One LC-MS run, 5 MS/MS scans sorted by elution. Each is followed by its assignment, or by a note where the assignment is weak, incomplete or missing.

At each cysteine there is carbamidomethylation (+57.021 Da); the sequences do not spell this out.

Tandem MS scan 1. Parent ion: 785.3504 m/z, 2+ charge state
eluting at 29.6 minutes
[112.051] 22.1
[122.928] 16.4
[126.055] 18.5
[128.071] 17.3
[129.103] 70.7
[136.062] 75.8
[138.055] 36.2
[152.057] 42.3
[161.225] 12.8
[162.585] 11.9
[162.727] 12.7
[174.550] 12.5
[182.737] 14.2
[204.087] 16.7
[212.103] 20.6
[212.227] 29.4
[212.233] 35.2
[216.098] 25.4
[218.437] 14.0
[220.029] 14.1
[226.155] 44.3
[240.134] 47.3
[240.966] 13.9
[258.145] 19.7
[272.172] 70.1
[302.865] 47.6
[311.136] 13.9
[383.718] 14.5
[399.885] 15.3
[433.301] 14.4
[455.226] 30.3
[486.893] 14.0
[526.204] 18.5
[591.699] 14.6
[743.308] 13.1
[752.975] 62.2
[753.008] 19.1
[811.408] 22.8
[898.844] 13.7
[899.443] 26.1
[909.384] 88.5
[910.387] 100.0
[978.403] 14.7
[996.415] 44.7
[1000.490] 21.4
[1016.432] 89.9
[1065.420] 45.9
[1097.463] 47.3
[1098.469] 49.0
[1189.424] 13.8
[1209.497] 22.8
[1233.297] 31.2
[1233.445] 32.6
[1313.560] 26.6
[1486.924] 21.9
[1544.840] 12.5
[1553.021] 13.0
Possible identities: {"ASVSQTSPQSASS(+79.97)PR": 0.80, "ASVSQTSPQSAS(+79.97)SPR": 0.10, "other": 0.10}
Organism: Homo sapiens
Peaks accounted for (top candidate):
[112.051] 22.1 "unknown"
[122.928] 16.4 "unknown"
[126.055] 18.5 "unknown"
[128.071] 17.3 "unknown"
[129.103] 70.7 "unknown"
[136.062] 75.8 "unknown"
[138.055] 36.2 "unknown"
[152.057] 42.3 "unknown"
[161.225] 12.8 "unknown"
[162.585] 11.9 "unknown"
[162.727] 12.7 "unknown"
[174.550] 12.5 "unknown"
[182.737] 14.2 "unknown"
[204.087] 16.7 "unknown"
[212.103] 20.6 "unknown"
[212.227] 29.4 "unknown"
[212.233] 35.2 "unknown"
[216.098] 25.4 "unknown"
[218.437] 14.0 "unknown"
[220.029] 14.1 "unknown"
[226.155] 44.3 "unknown"
[240.134] 47.3 "b3-18"
[240.966] 13.9 "unknown"
[258.145] 19.7 "b3"
[272.172] 70.1 "y2"
[302.865] 47.6 "unknown"
[311.136] 13.9 "unknown"
[383.718] 14.5 "unknown"
[399.885] 15.3 "unknown"
[433.301] 14.4 "unknown"
[455.226] 30.3 "b5-18"
[486.893] 14.0 "unknown"
[526.204] 18.5 "y4"
[591.699] 14.6 "unknown"
[743.308] 13.1 "unknown"
[752.975] 62.2 "unknown"
[753.008] 19.1 "unknown"
[811.408] 22.8 "y8-98"
[898.844] 13.7 "unknown"
[899.443] 26.1 "unknown"
[909.384] 88.5 "y8"
[910.387] 100.0 "y8+i"
[978.403] 14.7 "y9-18"
[996.415] 44.7 "y9"
[1000.490] 21.4 "unknown"
[1016.432] 89.9 "unknown"
[1065.420] 45.9 "unknown"
[1097.463] 47.3 "y10"
[1098.469] 49.0 "y10+i"
[1189.424] 13.8 "unknown"
[1209.497] 22.8 "unknown"
[1233.297] 31.2 "unknown"
[1233.445] 32.6 "unknown"
[1313.560] 26.6 "unknown"
[1486.924] 21.9 "unknown"
[1544.840] 12.5 "unknown"
[1553.021] 13.0 "unknown"

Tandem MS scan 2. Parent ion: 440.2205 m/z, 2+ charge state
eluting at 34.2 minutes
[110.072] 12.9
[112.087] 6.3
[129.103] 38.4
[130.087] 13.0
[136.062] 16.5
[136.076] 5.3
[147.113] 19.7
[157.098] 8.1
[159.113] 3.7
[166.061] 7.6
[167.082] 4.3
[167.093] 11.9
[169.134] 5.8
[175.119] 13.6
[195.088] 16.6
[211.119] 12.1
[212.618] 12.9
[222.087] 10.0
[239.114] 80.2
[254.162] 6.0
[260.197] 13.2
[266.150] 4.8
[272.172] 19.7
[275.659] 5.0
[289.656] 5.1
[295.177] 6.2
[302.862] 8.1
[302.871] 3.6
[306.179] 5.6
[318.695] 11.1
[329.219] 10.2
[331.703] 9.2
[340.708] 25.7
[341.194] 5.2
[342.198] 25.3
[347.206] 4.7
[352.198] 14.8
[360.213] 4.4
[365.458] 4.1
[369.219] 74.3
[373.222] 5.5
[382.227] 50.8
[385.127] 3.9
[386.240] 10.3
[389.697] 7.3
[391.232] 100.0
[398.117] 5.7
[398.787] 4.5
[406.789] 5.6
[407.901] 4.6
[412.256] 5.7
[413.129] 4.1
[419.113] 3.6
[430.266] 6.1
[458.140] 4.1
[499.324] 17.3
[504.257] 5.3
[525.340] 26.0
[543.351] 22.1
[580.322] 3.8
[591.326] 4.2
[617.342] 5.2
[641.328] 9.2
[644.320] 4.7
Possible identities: {"THLTS(+79.97)LK": 0.80, "THLT(+79.97)SLK": 0.20}
Organism: Homo sapiens
Peaks accounted for (top candidate):
[110.072] 12.9 "immonium H"
[112.087] 6.3 "unknown"
[129.103] 38.4 "y1-18"
[130.087] 13.0 "y1-17"
[136.062] 16.5 "unknown"
[136.076] 5.3 "unknown"
[147.113] 19.7 "y1"
[157.098] 8.1 "unknown"
[159.113] 3.7 "unknown"
[166.061] 7.6 "unknown"
[167.082] 4.3 "unknown"
[167.093] 11.9 "unknown"
[169.134] 5.8 "unknown"
[175.119] 13.6 "unknown"
[195.088] 16.6 "unknown"
[211.119] 12.1 "a2"
[212.618] 12.9 "unknown"
[222.087] 10.0 "unknown"
[239.114] 80.2 "b2"
[254.162] 6.0 "unknown"
[260.197] 13.2 "y2"
[266.150] 4.8 "unknown"
[272.172] 19.7 "unknown"
[275.659] 5.0 "unknown"
[289.656] 5.1 "unknown"
[295.177] 6.2 "unknown"
[302.862] 8.1 "unknown"
[302.871] 3.6 "unknown"
[306.179] 5.6 "unknown"
[318.695] 11.1 "unknown"
[329.219] 10.2 "y3-98"
[331.703] 9.2 "unknown"
[340.708] 25.7 "y6-98^2"
[341.194] 5.2 "unknown"
[342.198] 25.3 "unknown"
[347.206] 4.7 "unknown"
[352.198] 14.8 "b3"
[360.213] 4.4 "unknown"
[365.458] 4.1 "unknown"
[369.219] 74.3 "unknown"
[373.222] 5.5 "unknown"
[382.227] 50.8 "unknown"
[385.127] 3.9 "unknown"
[386.240] 10.3 "unknown"
[389.697] 7.3 "y6^2"
[391.232] 100.0 "p-98^2"
[398.117] 5.7 "unknown"
[398.787] 4.5 "unknown"
[406.789] 5.6 "unknown"
[407.901] 4.6 "unknown"
[412.256] 5.7 "unknown"
[413.129] 4.1 "unknown"
[419.113] 3.6 "unknown"
[430.266] 6.1 "y4-98"
[458.140] 4.1 "unknown"
[499.324] 17.3 "unknown"
[504.257] 5.3 "unknown"
[525.340] 26.0 "unknown"
[543.351] 22.1 "y5-98"
[580.322] 3.8 "unknown"
[591.326] 4.2 "unknown"
[617.342] 5.2 "unknown"
[641.328] 9.2 "y5"
[644.320] 4.7 "unknown"

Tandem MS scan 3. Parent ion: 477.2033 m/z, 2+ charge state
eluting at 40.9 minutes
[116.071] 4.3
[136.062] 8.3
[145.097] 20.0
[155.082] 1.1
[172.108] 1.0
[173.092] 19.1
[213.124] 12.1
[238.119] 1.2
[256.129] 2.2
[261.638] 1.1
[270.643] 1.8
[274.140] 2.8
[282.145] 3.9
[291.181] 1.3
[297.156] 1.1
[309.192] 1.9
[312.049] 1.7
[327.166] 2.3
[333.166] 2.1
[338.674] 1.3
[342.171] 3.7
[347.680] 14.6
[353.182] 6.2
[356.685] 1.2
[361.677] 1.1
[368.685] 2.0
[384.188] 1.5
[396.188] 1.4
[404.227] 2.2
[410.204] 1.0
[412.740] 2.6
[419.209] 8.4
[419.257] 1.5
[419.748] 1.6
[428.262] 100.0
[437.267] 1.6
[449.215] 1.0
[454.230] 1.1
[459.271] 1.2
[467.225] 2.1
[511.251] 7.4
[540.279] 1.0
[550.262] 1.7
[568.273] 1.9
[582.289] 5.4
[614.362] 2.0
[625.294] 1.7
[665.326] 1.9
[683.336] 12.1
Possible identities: {"TATAGTAS(+79.97)PP": 0.98}
Organism: Homo sapiens
Peaks accounted for:
[116.071] 4.3 "y1"
[136.062] 8.3 "unknown"
[145.097] 20.0 "a2"
[155.082] 1.1 "b2-18"
[172.108] 1.0 "unknown"
[173.092] 19.1 "b2"
[213.124] 12.1 "y2"
[238.119] 1.2 "unknown"
[256.129] 2.2 "b3-18"
[261.638] 1.1 "unknown"
[270.643] 1.8 "unknown"
[274.140] 2.8 "b3"
[282.145] 3.9 "y3-98"
[291.181] 1.3 "unknown"
[297.156] 1.1 "unknown"
[309.192] 1.9 "unknown"
[312.049] 1.7 "unknown"
[327.166] 2.3 "b4-18"
[333.166] 2.1 "unknown"
[338.674] 1.3 "unknown"
[342.171] 3.7 "unknown"
[347.680] 14.6 "unknown"
[353.182] 6.2 "y4-98"
[356.685] 1.2 "unknown"
[361.677] 1.1 "unknown"
[368.685] 2.0 "unknown"
[384.188] 1.5 "b5-18"
[396.188] 1.4 "unknown"
[404.227] 2.2 "unknown"
[410.204] 1.0 "unknown"
[412.740] 2.6 "unknown"
[419.209] 8.4 "unknown"
[419.257] 1.5 "unknown"
[419.748] 1.6 "unknown"
[428.262] 100.0 "unknown"
[437.267] 1.6 "unknown"
[449.215] 1.0 "unknown"
[454.230] 1.1 "y5-98"
[459.271] 1.2 "unknown"
[467.225] 2.1 "unknown"
[511.251] 7.4 "y6-98"
[540.279] 1.0 "unknown"
[550.262] 1.7 "unknown"
[568.273] 1.9 "unknown"
[582.289] 5.4 "y7-98"
[614.362] 2.0 "unknown"
[625.294] 1.7 "unknown"
[665.326] 1.9 "unknown"
[683.336] 12.1 "y8-98"

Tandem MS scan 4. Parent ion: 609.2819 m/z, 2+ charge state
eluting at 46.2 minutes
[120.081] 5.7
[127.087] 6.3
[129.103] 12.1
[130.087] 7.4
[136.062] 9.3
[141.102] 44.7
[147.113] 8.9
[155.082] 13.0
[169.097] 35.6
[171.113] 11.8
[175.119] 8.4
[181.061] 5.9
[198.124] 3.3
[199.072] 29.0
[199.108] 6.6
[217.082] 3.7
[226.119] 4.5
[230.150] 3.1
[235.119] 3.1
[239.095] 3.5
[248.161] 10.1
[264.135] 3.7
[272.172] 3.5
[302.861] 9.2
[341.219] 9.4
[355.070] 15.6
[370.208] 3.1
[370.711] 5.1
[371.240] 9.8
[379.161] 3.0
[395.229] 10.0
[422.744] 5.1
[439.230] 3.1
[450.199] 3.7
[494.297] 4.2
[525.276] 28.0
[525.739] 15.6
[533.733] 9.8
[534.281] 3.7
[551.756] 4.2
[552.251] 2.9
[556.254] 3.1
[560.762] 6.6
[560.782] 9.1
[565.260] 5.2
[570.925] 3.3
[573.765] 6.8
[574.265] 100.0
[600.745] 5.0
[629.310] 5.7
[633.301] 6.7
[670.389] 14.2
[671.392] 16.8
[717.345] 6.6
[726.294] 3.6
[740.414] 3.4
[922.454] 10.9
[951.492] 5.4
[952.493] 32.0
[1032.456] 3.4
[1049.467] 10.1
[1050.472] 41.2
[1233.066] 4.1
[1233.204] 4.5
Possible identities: {"APPDS(+79.97)PTTPVR": 0.99}
Organism: Homo sapiens
Peaks accounted for:
[120.081] 5.7 "unknown"
[127.087] 6.3 "unknown"
[129.103] 12.1 "unknown"
[130.087] 7.4 "unknown"
[136.062] 9.3 "unknown"
[141.102] 44.7 "a2"
[147.113] 8.9 "unknown"
[155.082] 13.0 "unknown"
[169.097] 35.6 "b2"
[171.113] 11.8 "unknown"
[175.119] 8.4 "y1"
[181.061] 5.9 "unknown"
[198.124] 3.3 "unknown"
[199.072] 29.0 "unknown"
[199.108] 6.6 "unknown"
[217.082] 3.7 "unknown"
[226.119] 4.5 "unknown"
[230.150] 3.1 "unknown"
[235.119] 3.1 "unknown"
[239.095] 3.5 "unknown"
[248.161] 10.1 "unknown"
[264.135] 3.7 "unknown"
[272.172] 3.5 "unknown"
[302.861] 9.2 "unknown"
[341.219] 9.4 "unknown"
[355.070] 15.6 "unknown"
[370.208] 3.1 "y7-98^2"
[370.711] 5.1 "unknown"
[371.240] 9.8 "y3"
[379.161] 3.0 "unknown"
[395.229] 10.0 "unknown"
[422.744] 5.1 "unknown"
[439.230] 3.1 "unknown"
[450.199] 3.7 "b5-98"
[494.297] 4.2 "unknown"
[525.276] 28.0 "unknown"
[525.739] 15.6 "unknown"
[533.733] 9.8 "unknown"
[534.281] 3.7 "unknown"
[551.756] 4.2 "unknown"
[552.251] 2.9 "unknown"
[556.254] 3.1 "unknown"
[560.762] 6.6 "unknown"
[560.782] 9.1 "unknown"
[565.260] 5.2 "unknown"
[570.925] 3.3 "unknown"
[573.765] 6.8 "y10^2"
[574.265] 100.0 "unknown"
[600.745] 5.0 "unknown"
[629.310] 5.7 "unknown"
[633.301] 6.7 "unknown"
[670.389] 14.2 "y6"
[671.392] 16.8 "unknown"
[717.345] 6.6 "unknown"
[726.294] 3.6 "unknown"
[740.414] 3.4 "unknown"
[922.454] 10.9 "unknown"
[951.492] 5.4 "y9-98"
[952.493] 32.0 "unknown"
[1032.456] 3.4 "unknown"
[1049.467] 10.1 "y9"
[1050.472] 41.2 "unknown"
[1233.066] 4.1 "unknown"
[1233.204] 4.5 "unknown"

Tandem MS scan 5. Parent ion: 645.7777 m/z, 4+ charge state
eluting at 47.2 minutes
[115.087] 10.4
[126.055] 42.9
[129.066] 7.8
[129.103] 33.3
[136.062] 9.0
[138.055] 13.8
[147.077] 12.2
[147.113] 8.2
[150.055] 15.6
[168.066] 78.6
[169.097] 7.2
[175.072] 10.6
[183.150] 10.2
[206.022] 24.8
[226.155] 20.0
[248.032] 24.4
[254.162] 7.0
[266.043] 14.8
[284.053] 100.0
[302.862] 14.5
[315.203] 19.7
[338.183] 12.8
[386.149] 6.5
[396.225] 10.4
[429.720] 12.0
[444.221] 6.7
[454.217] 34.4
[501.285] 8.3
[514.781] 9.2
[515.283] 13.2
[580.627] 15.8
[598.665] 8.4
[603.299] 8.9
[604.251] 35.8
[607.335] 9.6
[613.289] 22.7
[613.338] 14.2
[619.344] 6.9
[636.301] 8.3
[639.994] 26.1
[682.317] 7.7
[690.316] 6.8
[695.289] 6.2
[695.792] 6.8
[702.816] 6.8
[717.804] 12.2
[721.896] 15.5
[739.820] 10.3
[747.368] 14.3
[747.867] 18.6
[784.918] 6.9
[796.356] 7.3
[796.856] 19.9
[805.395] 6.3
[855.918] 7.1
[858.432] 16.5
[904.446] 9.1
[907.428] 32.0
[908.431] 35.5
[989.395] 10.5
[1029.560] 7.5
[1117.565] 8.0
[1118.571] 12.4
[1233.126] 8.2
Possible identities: {"RSEACPCQPDSGS(+79.97)PLPAEEEKR": 0.50, "RSEACPCQPDS(+79.97)GSPLPAEEEKR": 0.05, "other": 0.45}
Peaks accounted for (top candidate):
[115.087] 10.4 "unknown"
[126.055] 42.9 "unknown"
[129.066] 7.8 "unknown"
[129.103] 33.3 "unknown"
[136.062] 9.0 "unknown"
[138.055] 13.8 "unknown"
[147.077] 12.2 "unknown"
[147.113] 8.2 "unknown"
[150.055] 15.6 "unknown"
[168.066] 78.6 "unknown"
[169.097] 7.2 "unknown"
[175.072] 10.6 "unknown"
[183.150] 10.2 "unknown"
[206.022] 24.8 "unknown"
[226.155] 20.0 "unknown"
[248.032] 24.4 "unknown"
[254.162] 7.0 "unknown"
[266.043] 14.8 "unknown"
[284.053] 100.0 "unknown"
[302.862] 14.5 "unknown"
[315.203] 19.7 "unknown"
[338.183] 12.8 "unknown"
[386.149] 6.5 "unknown"
[396.225] 10.4 "unknown"
[429.720] 12.0 "y7^2"
[444.221] 6.7 "b4"
[454.217] 34.4 "unknown"
[501.285] 8.3 "unknown"
[514.781] 9.2 "unknown"
[515.283] 13.2 "unknown"
[580.627] 15.8 "unknown"
[598.665] 8.4 "unknown"
[603.299] 8.9 "unknown"
[604.251] 35.8 "b5"
[607.335] 9.6 "unknown"
[613.289] 22.7 "unknown"
[613.338] 14.2 "unknown"
[619.344] 6.9 "unknown"
[636.301] 8.3 "unknown"
[639.994] 26.1 "unknown"
[682.317] 7.7 "unknown"
[690.316] 6.8 "y12^2"
[695.289] 6.2 "unknown"
[695.792] 6.8 "unknown"
[702.816] 6.8 "unknown"
[717.804] 12.2 "unknown"
[721.896] 15.5 "unknown"
[739.820] 10.3 "unknown"
[747.368] 14.3 "y14-98^2"
[747.867] 18.6 "y14-98^2+i"
[784.918] 6.9 "unknown"
[796.356] 7.3 "y14^2"
[796.856] 19.9 "unknown"
[805.395] 6.3 "unknown"
[855.918] 7.1 "unknown"
[858.432] 16.5 "y7"
[904.446] 9.1 "unknown"
[907.428] 32.0 "unknown"
[908.431] 35.5 "unknown"
[989.395] 10.5 "b8"
[1029.560] 7.5 "unknown"
[1117.565] 8.0 "unknown"
[1118.571] 12.4 "unknown"
[1233.126] 8.2 "unknown"

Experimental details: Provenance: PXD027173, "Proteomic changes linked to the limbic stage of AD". This sample is of Homo sapiens origin. The sample: material: brain tissue, entorhinal cortex; clinical group: Alzheimer's disease (Braak stage III-IV); extract: Fe(III)-IMAC phosphopeptide enrichment. Peptides were generated by digestion with trypsin. Fragmentation by HCD; spectra measured on Q Exactive HF.